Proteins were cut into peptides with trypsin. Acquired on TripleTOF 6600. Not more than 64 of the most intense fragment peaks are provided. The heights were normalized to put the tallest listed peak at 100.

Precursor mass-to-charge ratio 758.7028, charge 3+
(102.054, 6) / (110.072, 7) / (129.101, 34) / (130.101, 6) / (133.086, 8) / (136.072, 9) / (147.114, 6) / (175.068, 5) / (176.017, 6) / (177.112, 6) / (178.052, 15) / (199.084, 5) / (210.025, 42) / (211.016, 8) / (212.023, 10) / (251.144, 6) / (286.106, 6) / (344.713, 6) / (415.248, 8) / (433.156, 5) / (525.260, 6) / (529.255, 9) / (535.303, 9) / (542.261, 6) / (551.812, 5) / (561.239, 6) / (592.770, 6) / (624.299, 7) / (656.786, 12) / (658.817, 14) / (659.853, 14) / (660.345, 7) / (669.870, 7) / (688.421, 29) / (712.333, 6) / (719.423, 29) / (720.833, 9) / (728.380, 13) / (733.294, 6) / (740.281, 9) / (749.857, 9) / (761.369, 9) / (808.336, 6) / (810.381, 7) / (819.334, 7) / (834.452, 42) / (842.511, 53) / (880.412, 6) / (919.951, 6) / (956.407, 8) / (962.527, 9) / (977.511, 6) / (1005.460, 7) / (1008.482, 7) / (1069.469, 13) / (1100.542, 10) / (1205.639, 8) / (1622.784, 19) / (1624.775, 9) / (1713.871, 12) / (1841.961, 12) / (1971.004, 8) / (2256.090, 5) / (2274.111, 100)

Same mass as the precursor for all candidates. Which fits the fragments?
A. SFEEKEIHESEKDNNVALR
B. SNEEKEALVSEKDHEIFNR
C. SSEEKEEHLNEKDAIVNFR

C
For the b and y ions, the match counts are 0 for A, 1 for B and 18 for C.

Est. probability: 99%
Interpreted peaks: Imm-E at 102.054 | Imm-H at 110.072 | b2 at 175.068 | b3-H2O at 286.106 | b4 at 433.156 | y4 at 535.303 | b11 2+ at 656.786 | y11 2+ at 659.853 | b12-NH3 2+ at 712.333 | y6 at 719.423 | b12 2+ at 720.833 | y12 2+ at 728.380 | b7 at 819.334 | y7 at 834.452 | b16 2+ at 919.951 | b8 at 956.407 | y8 at 962.527 | b9 at 1069.469 | y10 at 1205.639 | y14 at 1713.871 | y15 at 1841.961 | y16 at 1971.004 | p at 2274.111